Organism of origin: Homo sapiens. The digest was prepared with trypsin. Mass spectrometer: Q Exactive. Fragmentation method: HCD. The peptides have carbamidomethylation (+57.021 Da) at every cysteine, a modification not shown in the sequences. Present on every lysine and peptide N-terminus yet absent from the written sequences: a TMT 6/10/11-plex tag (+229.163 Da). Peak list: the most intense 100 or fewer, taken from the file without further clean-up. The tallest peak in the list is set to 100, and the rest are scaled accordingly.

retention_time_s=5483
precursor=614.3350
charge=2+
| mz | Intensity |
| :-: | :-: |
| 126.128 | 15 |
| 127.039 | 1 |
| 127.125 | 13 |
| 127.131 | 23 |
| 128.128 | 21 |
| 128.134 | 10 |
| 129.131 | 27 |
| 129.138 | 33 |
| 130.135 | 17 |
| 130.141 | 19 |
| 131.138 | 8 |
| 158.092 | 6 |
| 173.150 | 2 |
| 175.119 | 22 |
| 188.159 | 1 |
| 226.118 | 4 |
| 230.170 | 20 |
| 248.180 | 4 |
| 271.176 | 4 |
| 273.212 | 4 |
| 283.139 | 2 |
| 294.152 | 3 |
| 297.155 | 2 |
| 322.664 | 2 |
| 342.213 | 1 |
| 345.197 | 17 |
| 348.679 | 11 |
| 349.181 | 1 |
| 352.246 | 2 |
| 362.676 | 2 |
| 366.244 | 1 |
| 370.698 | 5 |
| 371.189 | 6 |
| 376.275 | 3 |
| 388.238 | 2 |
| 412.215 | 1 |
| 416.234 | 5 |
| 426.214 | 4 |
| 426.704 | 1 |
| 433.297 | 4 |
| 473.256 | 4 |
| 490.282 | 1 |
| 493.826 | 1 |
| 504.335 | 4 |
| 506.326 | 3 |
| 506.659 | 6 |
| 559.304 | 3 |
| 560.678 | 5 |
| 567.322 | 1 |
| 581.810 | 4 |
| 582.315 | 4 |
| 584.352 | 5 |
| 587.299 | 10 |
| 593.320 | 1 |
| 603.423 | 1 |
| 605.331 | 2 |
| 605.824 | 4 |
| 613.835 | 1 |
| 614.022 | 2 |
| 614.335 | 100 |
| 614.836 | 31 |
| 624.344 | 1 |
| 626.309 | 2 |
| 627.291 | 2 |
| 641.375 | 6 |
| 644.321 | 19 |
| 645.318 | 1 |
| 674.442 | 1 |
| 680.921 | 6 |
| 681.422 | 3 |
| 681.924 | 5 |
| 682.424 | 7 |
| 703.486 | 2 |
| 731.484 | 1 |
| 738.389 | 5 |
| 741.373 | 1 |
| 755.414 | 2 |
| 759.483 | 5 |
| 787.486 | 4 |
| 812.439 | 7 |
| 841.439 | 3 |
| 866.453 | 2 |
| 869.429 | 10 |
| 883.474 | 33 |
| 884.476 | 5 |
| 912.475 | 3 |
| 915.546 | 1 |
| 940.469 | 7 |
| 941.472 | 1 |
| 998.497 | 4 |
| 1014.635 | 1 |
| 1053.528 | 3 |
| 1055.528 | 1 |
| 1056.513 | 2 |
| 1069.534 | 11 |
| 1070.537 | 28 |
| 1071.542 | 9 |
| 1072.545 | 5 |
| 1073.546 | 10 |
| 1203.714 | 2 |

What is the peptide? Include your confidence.
1. DAGNGPQALR	0.99

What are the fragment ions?
| m/z | ion |
|---|---|
| 614.335 | precursor^2+ |
| 129.138 | reporter |
| 883.474 | y9 |
| 614.836 | precursor^2+ M+1 |
| 129.131 | reporter |
| 127.131 | reporter |
| 175.119 | y1 |
| 128.128 | reporter |
| 230.170 | whole tag |
| 130.141 | reporter |
| 644.321 | b5 |
| 345.197 | b1 |
| 130.135 | reporter |
| 126.128 | reporter |
| 127.125 | reporter |
| 128.134 | reporter |
| 869.429 | b7 |
| 587.299 | b4 |
| 131.138 | reporter |
| 940.469 | b8 |
| 812.439 | y8 |
| 641.375 | y6 |
| 158.092 | y1-NH3 |
| 416.234 | b2 |
| 738.389 | y7-NH3 |
| 584.352 | y5 |
| 884.476 | y9 M+1 |
| 226.118 | internal PQ |
| 473.256 | b3 |
| 271.176 | y2-NH3 |
| 605.824 | precursor-NH3^2+ |
| 559.304 | a4 |
| 841.439 | a7 |
| 912.475 | a8 |
| 283.139 | internal GPQ |
| 627.291 | b5-NH3 |
| 626.309 | b5-H2O |
| 866.453 | y9-NH3 |
| 755.414 | y7 |
| 605.331 | precursor-H2O^2+ |
| 297.155 | internal PQA |
| 388.238 | a2 |
| 741.373 | b6 |
| 645.318 | b5 M+1 |
| 941.472 | b8 M+1 |
| 624.344 | y6-NH3 |
| 342.213 | y3-NH3 |
| 567.322 | y5-NH3 |

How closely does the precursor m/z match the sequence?
By calculation the m/z is 614.3358, which means an error of -1.3 ppm.

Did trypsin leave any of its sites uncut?
Count: 0.